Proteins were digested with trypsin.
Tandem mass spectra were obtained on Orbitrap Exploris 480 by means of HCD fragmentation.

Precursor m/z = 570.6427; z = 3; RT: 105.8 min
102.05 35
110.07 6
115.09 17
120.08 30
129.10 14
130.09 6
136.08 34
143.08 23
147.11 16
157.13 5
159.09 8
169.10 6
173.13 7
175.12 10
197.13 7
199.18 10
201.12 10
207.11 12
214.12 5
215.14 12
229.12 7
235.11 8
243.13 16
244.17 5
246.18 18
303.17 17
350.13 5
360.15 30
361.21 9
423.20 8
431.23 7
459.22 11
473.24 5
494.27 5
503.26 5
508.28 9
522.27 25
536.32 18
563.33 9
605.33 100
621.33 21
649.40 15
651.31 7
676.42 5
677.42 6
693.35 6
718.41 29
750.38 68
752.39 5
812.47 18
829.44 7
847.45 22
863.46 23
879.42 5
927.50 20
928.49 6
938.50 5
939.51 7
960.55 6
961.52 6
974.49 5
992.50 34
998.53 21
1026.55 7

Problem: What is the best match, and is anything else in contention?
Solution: VEHGVVEIELPFDVK
Conf.: 0.99

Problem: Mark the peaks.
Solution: 102.05 -> Imm-E | 110.07 -> Imm-H | 120.08 -> Imm-F | 129.10 -> y1-H2O | 130.09 -> y1-NH3 | 147.11 -> y1 | 201.12 -> a2 | 215.14 -> internal-EI-CO | 229.12 -> b2 | 243.13 -> internal-EI | 246.18 -> y2 | 303.17 -> y5(2+) | 360.15 -> internal-PFD | 361.21 -> y3 | 423.20 -> b4 | 459.22 -> internal-PFDV | 473.24 -> internal-LPFD | 494.27 -> a5 | 508.28 -> y4 | 522.27 -> b5 | 605.33 -> y5 | 621.33 -> b6 | 718.41 -> y6 | 750.38 -> b7 | 829.44 -> y7-H2O | 847.45 -> y7 | 863.46 -> b8 | 960.55 -> y8 | 974.49 -> b9-H2O | 992.50 -> b9
Probable co-eluting peptide: AAADYLTLFR (2+, m/z 570.81): 143.08 -> b2 | 175.12 -> y1 | 214.12 -> b3 | 536.32 -> y4 | 649.40 -> y5 | 812.47 -> y6 | 927.50 -> y7 | 998.53 -> y8